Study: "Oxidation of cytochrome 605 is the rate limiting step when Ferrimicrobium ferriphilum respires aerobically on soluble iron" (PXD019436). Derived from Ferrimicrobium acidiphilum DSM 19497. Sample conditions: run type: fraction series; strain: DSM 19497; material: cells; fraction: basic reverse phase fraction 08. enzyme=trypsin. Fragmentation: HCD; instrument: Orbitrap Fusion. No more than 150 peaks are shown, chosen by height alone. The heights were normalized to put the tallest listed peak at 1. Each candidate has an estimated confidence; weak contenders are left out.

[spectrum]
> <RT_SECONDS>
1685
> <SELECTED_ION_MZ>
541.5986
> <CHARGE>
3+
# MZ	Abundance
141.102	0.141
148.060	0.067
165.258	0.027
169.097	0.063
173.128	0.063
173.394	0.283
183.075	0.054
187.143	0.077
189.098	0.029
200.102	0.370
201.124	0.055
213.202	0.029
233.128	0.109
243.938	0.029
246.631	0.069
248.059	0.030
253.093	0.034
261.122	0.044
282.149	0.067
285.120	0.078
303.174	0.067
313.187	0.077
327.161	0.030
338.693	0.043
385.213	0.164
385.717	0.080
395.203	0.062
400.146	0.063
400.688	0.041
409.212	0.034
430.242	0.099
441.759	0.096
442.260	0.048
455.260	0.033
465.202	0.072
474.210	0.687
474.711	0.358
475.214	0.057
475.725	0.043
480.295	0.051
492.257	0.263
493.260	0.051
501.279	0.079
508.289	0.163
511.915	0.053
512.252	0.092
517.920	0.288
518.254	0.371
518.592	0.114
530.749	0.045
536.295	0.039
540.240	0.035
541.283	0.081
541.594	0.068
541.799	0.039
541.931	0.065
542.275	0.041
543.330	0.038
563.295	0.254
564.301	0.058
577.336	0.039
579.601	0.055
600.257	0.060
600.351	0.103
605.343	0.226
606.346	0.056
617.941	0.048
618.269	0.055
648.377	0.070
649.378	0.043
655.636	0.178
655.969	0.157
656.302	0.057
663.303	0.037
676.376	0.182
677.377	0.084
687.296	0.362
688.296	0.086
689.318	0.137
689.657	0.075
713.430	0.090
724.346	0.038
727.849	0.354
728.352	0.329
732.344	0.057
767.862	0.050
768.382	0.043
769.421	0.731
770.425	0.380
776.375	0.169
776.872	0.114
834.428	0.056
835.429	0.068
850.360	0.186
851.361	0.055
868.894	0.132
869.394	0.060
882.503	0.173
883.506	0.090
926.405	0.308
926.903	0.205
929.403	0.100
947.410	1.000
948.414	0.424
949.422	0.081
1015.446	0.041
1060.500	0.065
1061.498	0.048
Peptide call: APGTVHIPYSSLDHE (confident)
Molecular formula: C72H107N19O24
Calculated monoisotopic mass: 1621.7736 Da
Precursor mass error: +0.2 ppm
Matched intensity: 54%
Protein match: cysteine-S-conjugate beta-lyase (patB, A0A0D8FX10)
Taxon: Ferrimicrobium acidiphilum
Measured neutral mass: 1621.774 Da
Peptide ends: one end was not made by the enzyme
Fragment assignments: 141.102 a2 | 148.060 y1 | 169.097 b2 | 282.149 b6^2 | 285.120 y2 | 327.161 b4 | 338.693 b7^2 | 395.203 internal-GTVH | 400.146 y3 | 465.202 y8-H2O^2 | 474.210 y8^2 | 474.711 y8^2 iso1 | 475.214 y8^2 iso2 | 492.257 internal-PGTVH | 493.260 internal-PGTVH iso1 | 517.920 y14^3 | 518.254 y14^3 iso1 | 518.592 y14^3 iso2 | 530.749 y9^2 | 541.594 parent^3 | 541.931 parent^3 iso1 | 563.295 b6 | 564.301 b6 iso1 | 600.257 y5 | 605.343 internal-PGTVHI | 606.346 internal-PGTVHI iso1 | 676.376 b7 | 677.377 b7 iso1 | 687.296 y6 | 688.296 y6 iso1 | 727.849 y13^2 | 728.352 y13^2 iso1 | 776.375 y14^2 | 776.872 y14^2 iso1 | 850.360 y7 | 851.361 y7 iso1 | 929.403 y8-H2O | 947.410 y8 | 948.414 y8 iso1 | 949.422 y8 iso2 | 1060.500 y9 | 1061.498 y9 iso1